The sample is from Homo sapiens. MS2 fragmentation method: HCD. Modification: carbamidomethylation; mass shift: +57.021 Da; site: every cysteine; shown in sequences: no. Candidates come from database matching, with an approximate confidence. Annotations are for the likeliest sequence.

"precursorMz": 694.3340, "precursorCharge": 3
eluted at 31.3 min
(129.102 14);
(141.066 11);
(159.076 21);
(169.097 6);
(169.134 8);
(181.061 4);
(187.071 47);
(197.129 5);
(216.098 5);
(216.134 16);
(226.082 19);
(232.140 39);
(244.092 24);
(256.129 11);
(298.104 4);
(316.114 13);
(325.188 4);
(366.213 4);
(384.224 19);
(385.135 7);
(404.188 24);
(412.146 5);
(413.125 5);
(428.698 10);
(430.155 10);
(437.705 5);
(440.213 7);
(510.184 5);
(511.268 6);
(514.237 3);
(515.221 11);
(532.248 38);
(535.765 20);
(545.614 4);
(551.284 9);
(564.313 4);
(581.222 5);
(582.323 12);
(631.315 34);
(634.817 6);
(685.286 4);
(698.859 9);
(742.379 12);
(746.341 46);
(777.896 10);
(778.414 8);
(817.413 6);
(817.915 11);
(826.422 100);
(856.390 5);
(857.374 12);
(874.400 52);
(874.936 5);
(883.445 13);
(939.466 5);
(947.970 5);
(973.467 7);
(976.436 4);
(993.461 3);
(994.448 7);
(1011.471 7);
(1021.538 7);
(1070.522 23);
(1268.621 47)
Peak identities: y2+ = 232.14 | y4+ = 404.19 | y5+ = 532.25 | y6+ = 631.32 | y7+ = 746.34 | y8+ = 874.40 | y8++ = 437.71 | y9+ = 973.47 | y10+ = 1070.52 | y10++ = 535.77 | y12+ = 1268.62 | y12++ = 634.82 | y13++ = 698.86 | y14++ = 742.38 | y15++ = 777.90 | y16++ = 826.42 | y17++ = 883.45 | y18++ = 947.97 | b2+ = 187.07 | b3+ = 316.11 | b4+ = 430.16 | b10+ = 1011.47 | y5-H2O+ = 514.24 | y5-NH3+ = 515.22 | y8-H2O+ = 856.39 | y8-NH3+ = 857.37 | y8-H2O++ = 428.70 | y16-H2O++ = 817.41 | y16-NH3++ = 817.92 | y17-NH3++ = 874.94 | b3-H2O+ = 298.10 | b4-H2O+ = 412.15 | b5-NH3+ = 510.18 | b6-NH3+ = 581.22 | b10-H2O+ = 993.46 | b10-NH3+ = 994.45 | a2+ = 159.08 | internal PA = 169.10 | internal PV-CO = 169.13 | internal PV = 197.13 | internal EN-CO = 216.10 | internal SK = 216.13 | internal EN-H2O = 226.08 | internal EN = 244.09 | internal PAS = 256.13 | internal PVQ = 325.19 | internal PASK = 384.22 | internal PVQD = 440.21 | internal PASKPT = 582.32
Proposed peptides:
* GEENPASKPTPVQDVQGDGR: firm
Chemical formula: C85H137N27O34
Calculated mass: 2079.9821 Da
Error: -0.9 ppm
Explained intensity: 90%
Bond coverage: 15 of 19
Source protein: Platelet-activating factor acetylhydrolase IB subunit alpha1 (PAFAH1B3, Q15102)
Location: 3-22
Protein's organism: Homo sapiens
Stretches of unproven order: G1-E2, P9-T10, G17-D18, G19-R20